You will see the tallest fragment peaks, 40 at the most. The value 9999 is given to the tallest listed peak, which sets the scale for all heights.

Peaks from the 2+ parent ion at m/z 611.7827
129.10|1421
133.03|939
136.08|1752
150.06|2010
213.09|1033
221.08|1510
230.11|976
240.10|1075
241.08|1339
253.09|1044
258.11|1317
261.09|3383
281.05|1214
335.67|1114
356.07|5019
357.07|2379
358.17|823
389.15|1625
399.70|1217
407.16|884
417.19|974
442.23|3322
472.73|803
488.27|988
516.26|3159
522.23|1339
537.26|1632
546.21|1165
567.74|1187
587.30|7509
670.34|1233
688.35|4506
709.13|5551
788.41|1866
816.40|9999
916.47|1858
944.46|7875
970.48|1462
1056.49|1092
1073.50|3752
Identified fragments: 150.06 y1, 230.11 int. TQ, 240.10 int. QE-H2O, 258.11 int. QE, 261.09 y2-H2O, 335.67 b6-H2O^2+, 358.17 int. TQQ, 389.15 y3-H2O, 399.70 b7-H2O^2+, 407.16 y3, 417.19 b3, 472.73 b8^2+, 488.27 a4, 516.26 b4, 537.26 b9^2+, 587.30 b5, 670.34 b6-H2O, 688.35 b6, 788.41 a7, 816.40 b7, 916.47 a8, 944.46 b8, 1073.50 b9
Putative peptide: REMVATQQEM (prob. 99%)
PTMs: none
Molecular formula: C48H83N15O18S2
Calculated mass: 1221.5482 Da
Bonds covered: 7 of 9
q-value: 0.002
Protein: NADH dehydrogenase [ubiquinone] 1 beta subcomplex subunit 7 (NDUFB7, P17568)
Species: Homo sapiens
Residues whose order the peaks leave open: R1-M3

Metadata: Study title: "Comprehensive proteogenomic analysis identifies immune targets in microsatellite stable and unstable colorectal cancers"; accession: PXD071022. The specimen is from Homo sapiens. Experimental condition: material: primary tumor tissue (large intestine); clinical group: colorectal adenocarcinoma; extract: HLA class I peptides (W6/32 immunoprecipitation). No protease was added before measurement. Acquisition was done on Orbitrap Ascend.